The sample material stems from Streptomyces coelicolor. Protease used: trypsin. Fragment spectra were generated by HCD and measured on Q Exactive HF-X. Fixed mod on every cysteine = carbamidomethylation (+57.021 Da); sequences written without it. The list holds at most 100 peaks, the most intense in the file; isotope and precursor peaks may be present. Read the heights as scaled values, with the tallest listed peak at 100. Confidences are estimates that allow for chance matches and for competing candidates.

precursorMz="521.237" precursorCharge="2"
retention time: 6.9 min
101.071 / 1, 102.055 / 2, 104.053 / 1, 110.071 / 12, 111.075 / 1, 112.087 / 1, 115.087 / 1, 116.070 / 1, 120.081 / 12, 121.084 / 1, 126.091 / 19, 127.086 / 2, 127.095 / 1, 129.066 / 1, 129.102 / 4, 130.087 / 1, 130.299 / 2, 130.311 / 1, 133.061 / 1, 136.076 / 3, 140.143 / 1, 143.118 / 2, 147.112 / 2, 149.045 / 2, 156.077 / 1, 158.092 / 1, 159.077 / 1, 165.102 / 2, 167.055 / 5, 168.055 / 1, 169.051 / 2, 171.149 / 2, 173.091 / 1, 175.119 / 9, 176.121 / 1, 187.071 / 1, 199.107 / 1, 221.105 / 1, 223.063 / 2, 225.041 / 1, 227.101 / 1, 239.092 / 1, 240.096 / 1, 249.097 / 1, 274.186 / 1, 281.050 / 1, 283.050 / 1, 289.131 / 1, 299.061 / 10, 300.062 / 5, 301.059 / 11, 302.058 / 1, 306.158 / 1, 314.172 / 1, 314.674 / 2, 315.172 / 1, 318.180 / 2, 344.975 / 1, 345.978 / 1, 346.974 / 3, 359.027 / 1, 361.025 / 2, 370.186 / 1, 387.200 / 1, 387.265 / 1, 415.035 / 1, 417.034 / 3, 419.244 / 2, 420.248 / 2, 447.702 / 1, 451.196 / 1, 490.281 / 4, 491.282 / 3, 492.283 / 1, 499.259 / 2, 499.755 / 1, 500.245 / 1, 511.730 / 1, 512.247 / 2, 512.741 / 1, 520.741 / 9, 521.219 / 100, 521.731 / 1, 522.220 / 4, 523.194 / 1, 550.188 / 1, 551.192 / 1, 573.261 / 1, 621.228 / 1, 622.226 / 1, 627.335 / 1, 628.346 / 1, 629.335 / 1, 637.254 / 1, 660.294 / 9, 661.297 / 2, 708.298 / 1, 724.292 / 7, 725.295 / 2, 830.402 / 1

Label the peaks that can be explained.
| m/z | ion |
|---|---|
| 175.119 | y1 +R |
| 451.196 | y3 +M[+15.9949]E |
| 637.254 | y5 +AD |
| 724.292 | y6 +S |
| 447.702 | y7(2+) +K[+42.0106] |
| 318.180 | b2 +FK[+42.0106] |
| 158.092 | y1-NH3 |
| 660.294 | y6-CH4SO |
| 830.402 | y7-CH4SO |
| 387.200 | b3-H2O |
| 573.261 | b5-H2O |
| 102.055 | imm E |
| 104.053 | imm M |
| 112.087 | imm R-NH3 |
| 120.081 | imm F |
| 126.091 | imm K(ac)-NH3 |
| 143.118 | imm K(ac) |
| 121.084 | imm F+i |
| 127.095 | imm K(ac)-NH3+i |
| 176.121 | y1+i |
| 661.297 | y6-CH4SO+i |
| 725.295 | y6+i |

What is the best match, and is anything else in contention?
FK[+42.0106]SADM[+15.9949]ER
Reliability: 0.99

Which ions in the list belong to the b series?
b2.

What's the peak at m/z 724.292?
The ion observed at m/z 724.292 is y6. It represents the last 6 residues (SADMER), charge 1+.

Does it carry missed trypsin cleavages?
Zero.